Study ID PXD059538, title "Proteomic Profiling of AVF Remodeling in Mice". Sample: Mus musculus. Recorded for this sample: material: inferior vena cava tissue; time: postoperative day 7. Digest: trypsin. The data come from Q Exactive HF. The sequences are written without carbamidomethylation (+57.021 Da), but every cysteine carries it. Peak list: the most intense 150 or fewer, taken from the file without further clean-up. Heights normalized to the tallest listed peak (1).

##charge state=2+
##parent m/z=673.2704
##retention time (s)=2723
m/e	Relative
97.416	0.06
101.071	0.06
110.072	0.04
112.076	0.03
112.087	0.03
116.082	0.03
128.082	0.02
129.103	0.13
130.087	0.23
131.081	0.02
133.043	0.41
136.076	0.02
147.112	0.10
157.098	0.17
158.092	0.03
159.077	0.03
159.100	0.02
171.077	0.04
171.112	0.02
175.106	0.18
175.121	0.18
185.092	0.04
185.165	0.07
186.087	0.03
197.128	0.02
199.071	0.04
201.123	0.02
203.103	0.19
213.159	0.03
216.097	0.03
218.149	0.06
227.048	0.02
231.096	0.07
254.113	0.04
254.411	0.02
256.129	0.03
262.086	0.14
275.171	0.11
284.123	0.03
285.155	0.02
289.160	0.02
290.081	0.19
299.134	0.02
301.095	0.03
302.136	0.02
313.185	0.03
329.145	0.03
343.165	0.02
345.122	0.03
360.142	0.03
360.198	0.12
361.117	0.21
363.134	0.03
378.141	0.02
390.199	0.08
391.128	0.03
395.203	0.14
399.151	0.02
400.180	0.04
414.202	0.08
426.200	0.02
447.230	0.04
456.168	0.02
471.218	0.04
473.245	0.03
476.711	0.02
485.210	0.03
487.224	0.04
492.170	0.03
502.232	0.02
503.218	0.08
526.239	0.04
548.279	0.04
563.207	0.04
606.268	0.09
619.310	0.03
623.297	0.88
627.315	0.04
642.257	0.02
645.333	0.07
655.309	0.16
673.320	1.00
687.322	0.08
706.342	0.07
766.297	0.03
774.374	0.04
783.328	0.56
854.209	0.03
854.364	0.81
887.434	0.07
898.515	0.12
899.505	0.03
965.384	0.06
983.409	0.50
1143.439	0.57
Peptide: TTCEACPMGYR
Estimated confidence: secure, 99%
Mods: only the fixed ones; Theoretical neutral mass: 1344.5261 Da; Precursor error: +0.1 ppm; Bond coverage: 8 of 10; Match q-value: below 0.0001; From protein: von Willebrand factor (Vwf, Q8CIZ8); Protein positions: 2622-2632; Neutral mass: 1344.526 Da
Peak annotations:
m/z 112.087: immonium R-NH3
m/z 133.043: immonium C(cam)
m/z 136.076: immonium Y
m/z 158.092: y1-NH3
m/z 175.106: a2
m/z 175.121: y1
m/z 185.092: b2-H2O
m/z 203.103: b2
m/z 262.086: int(TC)
m/z 290.081: int(CE)
m/z 345.122: b3-H2O
m/z 361.117: int(CEA)
m/z 363.134: b3
m/z 391.128: int(TCE)
m/z 395.203: y3
m/z 526.239: y4
m/z 563.207: b5
m/z 606.268: y5-NH3
m/z 623.297: y5
m/z 766.297: y6-NH3
m/z 783.328: y6
m/z 854.364: y7
m/z 983.409: y8
m/z 1143.439: y9